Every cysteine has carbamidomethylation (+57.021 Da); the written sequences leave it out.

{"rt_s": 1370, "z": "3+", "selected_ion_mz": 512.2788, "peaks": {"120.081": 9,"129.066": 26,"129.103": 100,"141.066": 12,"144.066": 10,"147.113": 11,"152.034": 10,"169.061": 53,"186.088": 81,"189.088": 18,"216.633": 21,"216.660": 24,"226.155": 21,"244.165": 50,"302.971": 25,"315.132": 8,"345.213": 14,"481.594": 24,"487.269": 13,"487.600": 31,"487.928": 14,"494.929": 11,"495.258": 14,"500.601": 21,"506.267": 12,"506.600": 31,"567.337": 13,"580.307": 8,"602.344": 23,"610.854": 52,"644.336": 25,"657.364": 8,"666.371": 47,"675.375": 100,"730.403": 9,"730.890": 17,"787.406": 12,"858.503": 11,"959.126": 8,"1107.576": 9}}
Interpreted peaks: 147.11 -> y1 +K; 244.17 -> y2 +P; 345.21 -> y3 +T; 602.34 -> y5 +EK; 730.40 -> y6 +Q; 858.50 -> y7 +K; 567.34 -> y9 2+ +FK; 610.85 -> y10 2+ +S; 675.38 -> y11 2+ +E; 186.09 -> b2 +GQ; 315.13 -> b3 +E; 129.10 -> y1-H2O; 226.16 -> y2-H2O; 666.37 -> y11-H2O 2+; 730.89 -> y12-NH3 2+; 169.06 -> b2-NH3; 787.41 -> b7-H2O; 506.60 -> prec-NH3 3+; 120.08 -> immonium F
Ranking:
1. GQESFKKQEKTPK, 99%
PTMs: none | Error: -0.3 ppm | Protein match: Nucleophosmin (NPM1, P06748) | Organism: Homo sapiens | Order not fixed by the main ion series: G1-Q2, F5-K6, E9-K10

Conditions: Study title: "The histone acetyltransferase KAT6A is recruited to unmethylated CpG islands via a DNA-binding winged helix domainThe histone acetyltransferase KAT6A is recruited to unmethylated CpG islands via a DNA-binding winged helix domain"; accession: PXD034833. The analysed material came from Homo sapiens. Sample details: strain: HEK293; material: cells; extract: FLAG immunoprecipitation. Digestion enzyme: trypsin. Data were collected with HCD fragmentation on Q Exactive HF.